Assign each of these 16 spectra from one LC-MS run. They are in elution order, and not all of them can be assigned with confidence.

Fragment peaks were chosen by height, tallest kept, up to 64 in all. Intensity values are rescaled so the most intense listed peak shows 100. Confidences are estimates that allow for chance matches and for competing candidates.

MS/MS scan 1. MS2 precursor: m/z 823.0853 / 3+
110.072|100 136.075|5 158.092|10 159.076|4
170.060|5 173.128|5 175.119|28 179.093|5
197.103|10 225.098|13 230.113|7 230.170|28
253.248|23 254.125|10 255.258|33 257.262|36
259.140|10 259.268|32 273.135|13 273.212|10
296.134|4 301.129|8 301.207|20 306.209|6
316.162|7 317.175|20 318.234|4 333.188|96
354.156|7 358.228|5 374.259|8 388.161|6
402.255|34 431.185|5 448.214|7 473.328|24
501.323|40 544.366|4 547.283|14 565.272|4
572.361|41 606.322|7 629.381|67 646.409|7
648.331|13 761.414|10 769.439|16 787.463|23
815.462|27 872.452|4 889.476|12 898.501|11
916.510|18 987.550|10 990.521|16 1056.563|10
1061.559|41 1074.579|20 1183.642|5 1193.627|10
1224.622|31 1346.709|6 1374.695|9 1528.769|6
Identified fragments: none made
Peptide: not identified

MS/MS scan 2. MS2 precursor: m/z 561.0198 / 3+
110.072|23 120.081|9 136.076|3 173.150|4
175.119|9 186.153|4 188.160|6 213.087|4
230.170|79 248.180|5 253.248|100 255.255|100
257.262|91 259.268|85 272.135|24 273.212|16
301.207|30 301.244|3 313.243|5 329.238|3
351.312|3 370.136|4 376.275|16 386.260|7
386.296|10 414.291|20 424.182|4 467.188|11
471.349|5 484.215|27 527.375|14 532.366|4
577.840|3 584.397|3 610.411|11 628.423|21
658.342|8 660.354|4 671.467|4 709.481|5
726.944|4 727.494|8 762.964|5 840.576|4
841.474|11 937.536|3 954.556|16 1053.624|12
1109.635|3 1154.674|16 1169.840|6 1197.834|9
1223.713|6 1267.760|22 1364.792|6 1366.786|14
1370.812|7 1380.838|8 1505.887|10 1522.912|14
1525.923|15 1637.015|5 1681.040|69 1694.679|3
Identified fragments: 175.12: y1, 272.14: y2, 484.22: y4, 841.47: y5, 954.56: y6, 1053.62: y7, 1154.67: y8, 577.84: y8 2+, 1267.76: y9, 1380.84: y10, 301.21: b1, 414.29: b2, 527.38: b3, 628.42: b4, 727.49: b5, 840.58: b6, 1197.83: b7, 370.14: y3-NH3, 467.19: y4-NH3, 937.54: y6-NH3, 610.41: b4-H2O, 709.48: b5-H2O, 273.21: a1, 386.30: a2, 1169.84: a7, 1681.04: precursor, 671.47: int(TVLK[+229.1629]), 230.17: tag ion
Peptide: [+229.1629]-AILTVLK[+229.1629]PDD[-18.0106]R
Chance of being right: 85%
Monoisotopic mass: 1680.0340 Da

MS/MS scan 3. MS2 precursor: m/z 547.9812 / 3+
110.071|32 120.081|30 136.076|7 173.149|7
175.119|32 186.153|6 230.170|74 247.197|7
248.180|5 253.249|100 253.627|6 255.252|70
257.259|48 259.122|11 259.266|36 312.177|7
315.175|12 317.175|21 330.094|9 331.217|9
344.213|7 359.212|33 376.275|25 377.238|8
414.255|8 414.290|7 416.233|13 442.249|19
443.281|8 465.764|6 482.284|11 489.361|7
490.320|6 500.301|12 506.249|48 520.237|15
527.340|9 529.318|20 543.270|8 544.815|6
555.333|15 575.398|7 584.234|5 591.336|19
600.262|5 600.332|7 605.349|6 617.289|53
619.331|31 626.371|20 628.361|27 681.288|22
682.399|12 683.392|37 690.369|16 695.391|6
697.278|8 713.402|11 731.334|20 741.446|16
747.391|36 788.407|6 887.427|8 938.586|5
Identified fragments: 175.12: y1, 312.18: y2, 788.41: y6, 600.33: y10 2+, 344.21: b1, 443.28: b2, 500.30: b3, 628.36: b4, 741.45: b5, 110.07: Imm-H, 136.08: Imm-Y, 230.17: tag ion
Peptide: [+229.1629]-NVGQLLAIYEHR
Chance of being right: 80%

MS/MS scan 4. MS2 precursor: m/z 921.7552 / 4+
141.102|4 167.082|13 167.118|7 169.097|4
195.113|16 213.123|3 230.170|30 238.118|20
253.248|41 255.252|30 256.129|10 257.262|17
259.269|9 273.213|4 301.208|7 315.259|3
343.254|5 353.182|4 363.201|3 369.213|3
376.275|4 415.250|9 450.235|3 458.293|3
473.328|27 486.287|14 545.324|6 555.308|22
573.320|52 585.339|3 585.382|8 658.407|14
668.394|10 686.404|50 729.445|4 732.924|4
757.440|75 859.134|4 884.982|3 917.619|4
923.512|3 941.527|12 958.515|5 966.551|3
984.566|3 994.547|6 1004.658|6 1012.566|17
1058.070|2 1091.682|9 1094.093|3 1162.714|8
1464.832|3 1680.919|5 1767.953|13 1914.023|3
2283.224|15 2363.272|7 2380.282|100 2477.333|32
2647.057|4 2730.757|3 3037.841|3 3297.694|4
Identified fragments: 376.28: y1, 473.33: y2, 917.62: y4, 1004.66: y5, 1091.68: y6, 1162.71: y7, 1464.83: y10, 732.92: y10 2+, 1680.92: y12, 1767.95: y13, 1058.07: y16 2+, 2283.22: y18, 2380.28: y19, 2477.33: y20, 301.21: b1, 415.25: b2, 486.29: b3, 573.32: b4, 686.40: b5, 757.44: b6, 941.53: b8, 1012.57: b9, 555.31: b4-H2O, 668.39: b5-H2O, 923.51: b8-H2O, 994.55: b9-H2O, 273.21: a1, 458.29: a3, 545.32: a4, 658.41: a5, 729.45: a6, 984.57: a9, 141.10: int(AP-CO), 167.12: int(PP-CO), 169.10: int(AP), 195.11: int(PP), 238.12: int(APS-H2O), 256.13: int(APS), 353.18: int(PSAP), 363.20: int(APPP), 369.21: int(SIAP), 450.24: int(PSAPP), 230.17: tag ion
Peptide: [+229.1629]-ANASIAPSAPPPPPASLFSSESSQASSSK[+229.1629]PK[+229.1629] picked at isotope +1
Chance of being right: 99%
Monoisotopic mass: 3681.9822 Da

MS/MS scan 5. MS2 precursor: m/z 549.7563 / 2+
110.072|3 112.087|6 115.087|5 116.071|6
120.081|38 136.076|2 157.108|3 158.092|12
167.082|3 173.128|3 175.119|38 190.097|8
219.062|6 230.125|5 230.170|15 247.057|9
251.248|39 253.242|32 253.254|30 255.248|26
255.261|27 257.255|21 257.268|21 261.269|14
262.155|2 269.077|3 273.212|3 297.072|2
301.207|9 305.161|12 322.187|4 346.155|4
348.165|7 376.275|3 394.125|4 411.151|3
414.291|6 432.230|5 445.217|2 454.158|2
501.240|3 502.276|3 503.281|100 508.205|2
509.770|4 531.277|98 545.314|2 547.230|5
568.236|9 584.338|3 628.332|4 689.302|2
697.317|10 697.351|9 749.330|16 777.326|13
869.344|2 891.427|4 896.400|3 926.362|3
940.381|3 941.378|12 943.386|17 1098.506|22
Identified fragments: 175.12: y1, 322.19: y2, 568.24: y4, 531.28: b3, 628.33: b4, 777.33: b5, 157.11: y1-H2O, 158.09: y1-NH3, 305.16: y2-NH3, 454.16: y3-NH3, 503.28: a3, 749.33: a5, 1098.51: precursor, 219.06: int(PC[+45.9877]-CO), 247.06: int(PC[+45.9877]), 269.08: int(C[+45.9877]F-CO), 297.07: int(C[+45.9877]F), 394.13: int(FPC[+45.9877]), 112.09: Imm-R-NH3, 120.08: Imm-F, 230.17: tag ion
Peptide: [+229.1629]-N[-17.0265]GFPC[+45.9877]FR
Chance of being right: 35%

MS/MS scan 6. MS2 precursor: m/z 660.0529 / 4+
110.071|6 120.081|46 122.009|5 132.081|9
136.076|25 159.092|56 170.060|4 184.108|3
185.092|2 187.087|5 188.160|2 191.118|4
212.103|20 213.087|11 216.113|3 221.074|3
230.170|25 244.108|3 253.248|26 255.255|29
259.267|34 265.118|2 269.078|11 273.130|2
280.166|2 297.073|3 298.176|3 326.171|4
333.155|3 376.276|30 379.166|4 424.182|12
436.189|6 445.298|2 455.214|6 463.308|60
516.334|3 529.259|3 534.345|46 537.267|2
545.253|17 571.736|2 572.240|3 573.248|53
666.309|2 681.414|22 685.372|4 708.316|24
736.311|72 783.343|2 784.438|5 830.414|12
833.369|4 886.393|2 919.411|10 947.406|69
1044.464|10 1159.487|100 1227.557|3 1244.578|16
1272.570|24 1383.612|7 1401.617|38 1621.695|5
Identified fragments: 376.28: y1, 463.31: y2, 534.35: y3, 681.41: y4, 830.41: y5, 379.17: b1, 436.19: b2, 573.25: b3, 736.31: b4, 833.37: b5, 947.41: b6, 1044.46: b7, 1159.49: b8, 1272.57: b9, 1401.62: b10, 1621.70: b12, 445.30: y2-H2O, 516.33: y3-H2O, 571.74: b8-NH3 2+, 1383.61: b10-H2O, 545.25: a3, 708.32: a4, 919.41: a6, 1244.58: a9, 184.11: int(PN-CO), 185.09: int(PD-CO), 212.10: int(PN), 213.09: int(PD), 216.11: int(GW-CO), 244.11: int(GW), 269.08: int(C[+45.9877]F-CO), 297.07: int(C[+45.9877]F), 326.17: int(PDI), 424.18: int(PNPD), 455.21: int(PDIE), 537.27: int(PNPDI), 666.31: int(PNPDIE), 110.07: Imm-H, 120.08: Imm-F, 136.08: Imm-Y, 159.09: Imm-W, 230.17: tag ion
Peptide: [+229.1629]-C[+45.9877]GHYPNPDIEYGWC[+45.9877]FASK[+229.1629]
Chance of being right: 90%

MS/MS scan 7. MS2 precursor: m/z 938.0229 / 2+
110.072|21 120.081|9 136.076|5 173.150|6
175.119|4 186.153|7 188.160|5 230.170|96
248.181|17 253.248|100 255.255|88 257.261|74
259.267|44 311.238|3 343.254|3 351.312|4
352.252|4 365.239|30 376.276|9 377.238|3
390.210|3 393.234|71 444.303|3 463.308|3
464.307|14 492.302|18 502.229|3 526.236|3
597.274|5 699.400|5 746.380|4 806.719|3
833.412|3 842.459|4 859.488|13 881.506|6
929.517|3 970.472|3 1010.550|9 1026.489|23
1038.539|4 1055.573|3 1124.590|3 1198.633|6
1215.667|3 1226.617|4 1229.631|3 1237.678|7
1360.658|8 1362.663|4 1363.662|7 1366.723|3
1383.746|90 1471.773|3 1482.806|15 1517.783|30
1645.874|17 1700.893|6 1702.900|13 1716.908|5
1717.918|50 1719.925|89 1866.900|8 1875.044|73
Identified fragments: 376.28: y1, 463.31: y2, 1383.75: y10, 1482.81: y11, 393.23: b1, 492.30: b2, 1038.54: b7, 1198.63: y8-NH3, 1366.72: y10-NH3, 365.24: a1, 464.31: a2, 1010.55: a7, 929.52: precursor-NH3 2+, 1875.04: precursor, 120.08: Imm-F, 136.08: Imm-Y, 230.17: tag ion
Peptide: [+229.1629]-YVPANLENIFSK[+229.1629] and a sodium ion in place of a proton (+21.982 Da), position not fixed by the fragments
Chance of being right: 90%

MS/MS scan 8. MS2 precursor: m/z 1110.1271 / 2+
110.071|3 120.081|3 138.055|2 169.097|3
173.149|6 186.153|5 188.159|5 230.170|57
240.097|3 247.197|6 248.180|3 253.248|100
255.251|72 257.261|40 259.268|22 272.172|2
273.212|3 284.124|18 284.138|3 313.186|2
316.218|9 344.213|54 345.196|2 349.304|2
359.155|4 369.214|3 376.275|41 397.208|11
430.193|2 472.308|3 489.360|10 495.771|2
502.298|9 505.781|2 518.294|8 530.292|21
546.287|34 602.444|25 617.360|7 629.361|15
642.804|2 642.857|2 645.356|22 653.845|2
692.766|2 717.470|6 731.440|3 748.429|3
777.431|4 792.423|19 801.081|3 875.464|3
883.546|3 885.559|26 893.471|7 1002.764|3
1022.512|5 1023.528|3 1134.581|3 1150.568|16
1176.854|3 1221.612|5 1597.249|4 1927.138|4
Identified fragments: 376.28: y1, 489.36: y2, 602.44: y3, 717.47: y4, 885.56: y6, 344.21: b1, 546.29: b2, 645.36: b3, 792.42: b4, 893.47: b5, 1022.51: b6, 1150.57: b7, 1221.61: b8, 875.46: b5-H2O, 316.22: a1, 518.29: a2, 617.36: a3, 284.12: int(PAD), 313.19: int(QAL), 359.16: int(TEQ), 397.21: int(LPAD), 430.19: int(TEQA), 120.08: Imm-F, 230.17: tag ion
Peptide: [+229.1629]-NW[+15.9949]VFTEQALPADLIK[+229.1629]
Chance of being right: 70%

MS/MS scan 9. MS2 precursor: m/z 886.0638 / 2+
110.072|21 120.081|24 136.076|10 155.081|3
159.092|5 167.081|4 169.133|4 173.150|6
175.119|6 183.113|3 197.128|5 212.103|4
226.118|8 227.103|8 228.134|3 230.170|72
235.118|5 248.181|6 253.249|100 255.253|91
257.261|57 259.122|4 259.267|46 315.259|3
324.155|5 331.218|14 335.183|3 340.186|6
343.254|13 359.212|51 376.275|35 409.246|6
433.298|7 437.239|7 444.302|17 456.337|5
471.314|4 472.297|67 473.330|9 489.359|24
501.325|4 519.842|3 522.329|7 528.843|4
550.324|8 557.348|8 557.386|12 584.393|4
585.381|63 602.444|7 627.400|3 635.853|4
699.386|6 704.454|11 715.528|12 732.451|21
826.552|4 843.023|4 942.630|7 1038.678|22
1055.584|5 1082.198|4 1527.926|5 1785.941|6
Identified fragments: 376.28: y1, 489.36: y2, 602.44: y3, 715.53: y4, 471.31: y6 2+, 1038.68: y7, 519.84: y7 2+, 359.21: b1, 472.30: b2, 585.38: b3, 732.45: b4, 826.55: y5-H2O, 331.22: a1, 444.30: a2, 557.39: a3, 704.45: a4, 324.16: int(PPE), 340.19: int(PEL), 437.24: int(PPEL), 550.32: int(PPELL), 120.08: Imm-F, 230.17: tag ion
Peptide: [+229.1629]-ELIFPPELLLK[+229.1629] picked at isotope +1
Chance of being right: 99%
Monoisotopic mass: 1769.1108 Da

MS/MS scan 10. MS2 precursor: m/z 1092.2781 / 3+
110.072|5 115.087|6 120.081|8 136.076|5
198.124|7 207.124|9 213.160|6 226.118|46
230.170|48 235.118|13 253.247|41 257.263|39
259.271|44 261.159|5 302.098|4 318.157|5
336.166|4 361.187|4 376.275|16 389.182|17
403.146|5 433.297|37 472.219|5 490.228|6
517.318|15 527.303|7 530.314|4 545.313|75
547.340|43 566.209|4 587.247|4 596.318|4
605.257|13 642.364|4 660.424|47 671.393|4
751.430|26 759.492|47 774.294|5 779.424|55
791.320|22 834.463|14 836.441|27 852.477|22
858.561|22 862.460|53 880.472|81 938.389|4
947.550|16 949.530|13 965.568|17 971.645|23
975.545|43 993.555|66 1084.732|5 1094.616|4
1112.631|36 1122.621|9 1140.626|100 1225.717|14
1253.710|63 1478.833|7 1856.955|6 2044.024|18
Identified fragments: 376.28: y1, 433.30: y2, 547.34: y3, 660.42: y4, 759.49: y5, 858.56: y6, 971.65: y7, 1084.73: y8, 545.31: b2, 642.36: b3, 779.42: b4, 880.47: b5, 993.56: b6, 1140.63: b7, 1253.71: b8, 2044.02: b15, 530.31: y3-NH3, 527.30: b2-H2O, 862.46: b5-H2O, 975.55: b6-H2O, 1122.62: b7-H2O, 517.32: a2, 751.43: a4, 852.48: a5, 1112.63: a7, 1225.72: a8, 198.12: int(PQ-CO), 207.12: int(PH-CO), 213.16: int(LV), 226.12: int(PQ), 235.12: int(PH), 261.16: int(LF), 302.10: int(DAD), 318.16: int(PHT-H2O), 336.17: int(PHT), 389.18: int(PQY), 403.15: int(TDAD), 490.23: int(PQYT), 596.32: int(PHTLF), 605.26: int(PQYTD), 110.07: Imm-H, 120.08: Imm-F, 136.08: Imm-Y, 230.17: tag ion
Peptide: [+229.1629]-SK[+100.0160]PHTLFLPQYTDADFILVVLNGK[+229.1629]
Chance of being right: 90%
Monoisotopic mass: 3273.8055 Da

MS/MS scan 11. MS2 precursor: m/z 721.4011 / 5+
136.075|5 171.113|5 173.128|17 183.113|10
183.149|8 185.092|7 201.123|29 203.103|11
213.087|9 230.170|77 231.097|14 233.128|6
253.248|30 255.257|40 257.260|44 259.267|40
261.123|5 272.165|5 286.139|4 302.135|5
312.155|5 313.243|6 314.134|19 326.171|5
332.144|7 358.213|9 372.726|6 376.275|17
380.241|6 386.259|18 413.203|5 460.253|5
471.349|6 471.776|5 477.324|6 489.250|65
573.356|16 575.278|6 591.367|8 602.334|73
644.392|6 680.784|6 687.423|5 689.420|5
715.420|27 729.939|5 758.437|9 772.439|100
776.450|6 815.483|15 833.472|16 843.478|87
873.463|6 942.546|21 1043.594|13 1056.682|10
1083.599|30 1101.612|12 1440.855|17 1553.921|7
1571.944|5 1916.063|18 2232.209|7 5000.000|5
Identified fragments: none made
Peptide: not identified

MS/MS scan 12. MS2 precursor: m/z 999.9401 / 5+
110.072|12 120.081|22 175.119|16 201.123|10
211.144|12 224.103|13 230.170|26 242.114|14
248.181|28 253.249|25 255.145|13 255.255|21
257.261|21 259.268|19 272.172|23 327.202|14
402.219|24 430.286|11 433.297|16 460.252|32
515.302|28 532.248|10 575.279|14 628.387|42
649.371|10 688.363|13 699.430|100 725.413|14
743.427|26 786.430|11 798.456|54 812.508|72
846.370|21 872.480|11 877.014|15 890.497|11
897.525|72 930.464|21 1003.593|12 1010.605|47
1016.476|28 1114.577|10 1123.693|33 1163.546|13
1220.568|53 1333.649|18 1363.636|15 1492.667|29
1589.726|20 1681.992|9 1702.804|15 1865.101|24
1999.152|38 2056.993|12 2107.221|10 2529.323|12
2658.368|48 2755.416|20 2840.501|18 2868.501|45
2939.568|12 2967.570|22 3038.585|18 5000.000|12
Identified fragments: 433.30: y2, 649.37: y4, 786.43: y5, 743.43: b5, 890.50: b6, 1003.59: b7, 725.41: b5-H2O, 872.48: b6-H2O, 110.07: Imm-H, 120.08: Imm-F, 230.17: tag ion
Peptide: [+229.1629]-QQGISFLIGDVESSQGAFQYFGLK[+229.1629]EDQVPLIIIQHTDGK[+229.1629] picked at isotope +2
Chance of being right: 15%
Alternatives: [+229.1629]-QQGISFLIGDVESSQGAFQYFGLK[+229.1629]EDQVPLIIIQ[+0.9840]HTDGK[+229.1629] picked at isotope +1, probability 10%; [+229.1629]-QQGISFLIGDVESSQGAFQYFGLK[+229.1629]EDQ[+0.9840]VPLIIIQHTDGK[+229.1629] picked at isotope +1, probability 10%; [+229.1629]-QQGISFLIGDVESSQ[+0.9840]GAFQYFGLK[+229.1629]EDQVPLIIIQHTDGK[+229.1629] picked at isotope +1, probability 10%
The 1 Da shift has two readings: isotope or deamidation.

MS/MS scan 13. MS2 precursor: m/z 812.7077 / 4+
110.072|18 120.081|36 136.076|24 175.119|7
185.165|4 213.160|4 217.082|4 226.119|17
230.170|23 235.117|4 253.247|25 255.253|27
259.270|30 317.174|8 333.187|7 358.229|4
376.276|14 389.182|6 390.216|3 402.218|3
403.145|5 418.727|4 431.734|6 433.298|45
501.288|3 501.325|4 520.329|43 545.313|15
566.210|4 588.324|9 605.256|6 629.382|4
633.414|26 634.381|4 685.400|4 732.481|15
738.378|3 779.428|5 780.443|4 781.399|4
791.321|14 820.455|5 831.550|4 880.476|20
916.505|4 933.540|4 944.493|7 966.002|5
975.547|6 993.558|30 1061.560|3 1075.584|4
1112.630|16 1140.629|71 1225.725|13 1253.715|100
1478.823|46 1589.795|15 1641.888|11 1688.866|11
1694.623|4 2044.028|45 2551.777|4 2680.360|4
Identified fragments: 376.28: y1, 433.30: y2, 520.33: y3, 633.41: y4, 732.48: y5, 831.55: y6, 545.31: b2, 779.43: b4, 390.22: b4 2+, 880.48: b5, 993.56: b6, 1140.63: b7, 1253.72: b8, 1478.82: b10, 1641.89: b11, 2044.03: b15, 358.23: y5-NH3 2+, 431.73: b5-H2O 2+, 975.55: b6-H2O, 1112.63: a7, 185.17: int(LV-CO), 213.16: int(LV), 217.08: int(TD), 226.12: int(PQ), 235.12: int(PH), 389.18: int(PQY), 403.15: int(TDAD), 605.26: int(PQYTD), 110.07: Imm-H, 120.08: Imm-F, 136.08: Imm-Y, 230.17: tag ion
Peptide: [+229.1629]-SK[+100.0160]PHTLFLPQYTDADFILVVLSGK[+229.1629]
Chance of being right: 45%
Alternatives: [+229.1629]-SK[+100.0160]PHTIFLPQYTDADFILVVLSGK[+229.1629], probability 45%
The I/L forms fit the peaks equally well.

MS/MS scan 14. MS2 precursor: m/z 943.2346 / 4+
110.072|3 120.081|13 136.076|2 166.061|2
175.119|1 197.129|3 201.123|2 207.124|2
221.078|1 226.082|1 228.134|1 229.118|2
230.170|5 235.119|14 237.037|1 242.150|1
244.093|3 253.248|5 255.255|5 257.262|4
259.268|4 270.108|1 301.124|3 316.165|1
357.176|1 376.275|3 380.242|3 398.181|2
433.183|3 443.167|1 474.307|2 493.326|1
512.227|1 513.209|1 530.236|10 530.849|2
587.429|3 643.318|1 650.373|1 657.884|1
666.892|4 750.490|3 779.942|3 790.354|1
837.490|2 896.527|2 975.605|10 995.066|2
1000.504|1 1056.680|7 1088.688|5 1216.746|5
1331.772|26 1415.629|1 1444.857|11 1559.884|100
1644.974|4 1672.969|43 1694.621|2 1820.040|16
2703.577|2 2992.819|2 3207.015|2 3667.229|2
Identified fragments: 433.18: y3, 530.24: y4, 643.32: y5, 790.35: y6, 587.43: b1, 750.49: b2, 975.61: b4, 1088.69: b5, 1216.75: b6, 1331.77: b7, 1444.86: b8, 1559.88: b9, 1672.97: b10, 1820.04: b11, 512.23: y4-H2O, 513.21: y4-NH3, 995.07: b13-NH3 2+, 1644.97: a10, 201.12: int(DL-CO), 207.12: int(PH-CO), 228.13: int(IN), 229.12: int(DL), 235.12: int(PH), 237.04: int(SC[+45.9877]), 242.15: int(QL), 244.09: int(QD), 357.18: int(LQD), 398.18: int(PHY), 110.07: Imm-H, 120.08: Imm-F, 136.08: Imm-Y, 230.17: tag ion
Peptide: [+229.1629]-K[+229.1629]YPQLQDLDLFVSC[+45.9877]VEINEGALM[+15.9949]LPHYN
Chance of being right: 90%

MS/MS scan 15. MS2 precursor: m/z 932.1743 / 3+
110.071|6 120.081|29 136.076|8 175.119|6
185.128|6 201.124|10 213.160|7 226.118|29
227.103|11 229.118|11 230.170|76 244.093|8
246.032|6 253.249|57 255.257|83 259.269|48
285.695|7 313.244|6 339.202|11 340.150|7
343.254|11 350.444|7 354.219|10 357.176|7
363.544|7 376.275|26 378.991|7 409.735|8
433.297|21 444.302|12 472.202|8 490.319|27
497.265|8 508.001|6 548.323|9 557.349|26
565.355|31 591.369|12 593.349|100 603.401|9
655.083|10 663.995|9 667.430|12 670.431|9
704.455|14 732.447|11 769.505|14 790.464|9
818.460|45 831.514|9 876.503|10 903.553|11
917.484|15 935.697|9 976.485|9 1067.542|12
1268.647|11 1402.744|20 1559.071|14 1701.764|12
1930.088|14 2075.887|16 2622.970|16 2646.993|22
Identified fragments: 376.28: y1, 490.32: y2, 603.40: y3, 732.45: y4, 831.51: y5, 1067.54: y7, 593.35: b2, 818.46: b4, 409.74: b4 2+, 1402.74: b9, 565.36: a2, 790.46: a4, 339.20: int(PQL), 357.18: int(LQD), 472.20: int(QDLD), 136.08: Imm-Y, 230.17: tag ion
Peptide: [+229.1629]-K[+72.0211]YPQLQDLDILVSC[+45.9877]VEINK[+229.1629]
Chance of being right: 40%

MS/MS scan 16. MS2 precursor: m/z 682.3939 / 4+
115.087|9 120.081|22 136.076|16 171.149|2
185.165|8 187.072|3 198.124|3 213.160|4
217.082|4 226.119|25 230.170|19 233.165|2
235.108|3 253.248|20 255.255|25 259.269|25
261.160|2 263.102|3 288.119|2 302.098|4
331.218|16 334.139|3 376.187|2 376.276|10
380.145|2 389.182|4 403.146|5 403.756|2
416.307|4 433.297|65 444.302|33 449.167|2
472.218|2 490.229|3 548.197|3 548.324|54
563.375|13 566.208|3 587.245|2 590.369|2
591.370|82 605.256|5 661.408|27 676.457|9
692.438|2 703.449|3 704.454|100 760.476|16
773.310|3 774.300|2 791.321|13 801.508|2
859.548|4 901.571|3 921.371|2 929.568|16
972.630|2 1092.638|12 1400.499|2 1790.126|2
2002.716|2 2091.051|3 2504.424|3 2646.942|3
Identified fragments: 376.28: y1, 433.30: y2, 548.32: y3, 661.41: y4, 760.48: y5, 859.55: y6, 972.63: y7, 331.22: b1, 444.30: b2, 591.37: b3, 704.45: b4, 801.51: b5, 929.57: b6, 1092.64: b7, 416.31: a2, 563.38: a3, 676.46: a4, 901.57: a6, 185.17: int(LV-CO), 187.07: int(DA), 198.12: int(PQ-CO), 213.16: int(LV), 217.08: int(TD), 226.12: int(PQ), 233.17: int(LF-CO), 235.11: int(DF-CO), 261.16: int(LF), 263.10: int(DF), 288.12: int(TDA), 302.10: int(DAD), 334.14: int(ADF), 376.19: int(DFI), 380.15: int(YTD), 389.18: int(PQY), 403.15: int(TDAD), 449.17: int(DADF), 490.23: int(PQYT), 605.26: int(PQYTD), 120.08: Imm-F, 136.08: Imm-Y, 230.17: tag ion
Peptide: [+229.1629]-TLFLPQYTDADFILVVLS[+27.9949]GK[+229.1629]
Chance of being right: 45%
Alternatives: [+229.1629]-TIFLPQYTDADFILVVLS[+27.9949]GK[+229.1629], probability 45%
The I/L forms fit the peaks equally well.

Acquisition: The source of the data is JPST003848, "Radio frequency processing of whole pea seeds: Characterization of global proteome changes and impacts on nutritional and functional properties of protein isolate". In terms of species, the sample is from Lathyrus oleraceus subsp. oleraceus. Sample conditions: material: seed protein isolate. Digestion enzyme: trypsin. Measurements were performed with Q Exactive as the instrument.